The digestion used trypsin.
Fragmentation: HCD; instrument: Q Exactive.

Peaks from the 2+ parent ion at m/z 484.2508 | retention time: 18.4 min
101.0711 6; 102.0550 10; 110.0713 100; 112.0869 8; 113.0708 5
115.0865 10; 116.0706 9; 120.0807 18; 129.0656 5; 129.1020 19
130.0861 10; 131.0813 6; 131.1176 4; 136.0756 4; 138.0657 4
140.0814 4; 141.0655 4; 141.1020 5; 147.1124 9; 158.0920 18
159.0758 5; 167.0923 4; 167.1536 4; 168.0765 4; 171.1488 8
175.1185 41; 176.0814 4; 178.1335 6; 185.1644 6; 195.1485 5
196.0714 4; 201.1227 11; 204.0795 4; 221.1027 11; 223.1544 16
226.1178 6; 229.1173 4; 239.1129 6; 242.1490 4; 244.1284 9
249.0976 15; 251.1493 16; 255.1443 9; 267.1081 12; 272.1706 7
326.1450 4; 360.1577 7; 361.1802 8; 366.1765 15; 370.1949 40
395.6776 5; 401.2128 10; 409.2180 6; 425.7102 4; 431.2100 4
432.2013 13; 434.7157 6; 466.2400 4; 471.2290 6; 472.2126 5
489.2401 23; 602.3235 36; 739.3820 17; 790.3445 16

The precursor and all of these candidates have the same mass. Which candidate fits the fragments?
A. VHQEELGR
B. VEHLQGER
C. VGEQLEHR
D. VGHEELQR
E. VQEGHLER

Answer: B, VEHLQGER. Count the b and y ions that match: 2 for A, 9 for B, 2 for C, 2 for D and 2 for E.

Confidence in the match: 0.99
Identified fragments: 101.0711 (imm(Q)); 102.0550 (imm(E)); 110.0713 (imm(H)); 112.0869 (imm(R-NH3)); 158.0920 (y1-NH3); 175.1185 (y1); 201.1227 (a2); 223.1544 (int(HL-CO)); 229.1173 (b2); 239.1129 (int(EH-CO)); 242.1490 (int(LQ)); 249.0976 (int(EH-H2O)); 251.1493 (int(HL)); 267.1081 (int(EH)); 361.1802 (y3); 366.1765 (b3); 370.1949 (y6(2+)); 425.7102 (y7-H2O(2+)); 434.7157 (y7(2+)); 471.2290 (y4-H2O); 472.2126 (y4-NH3); 489.2401 (y4); 602.3235 (y5); 739.3820 (y6)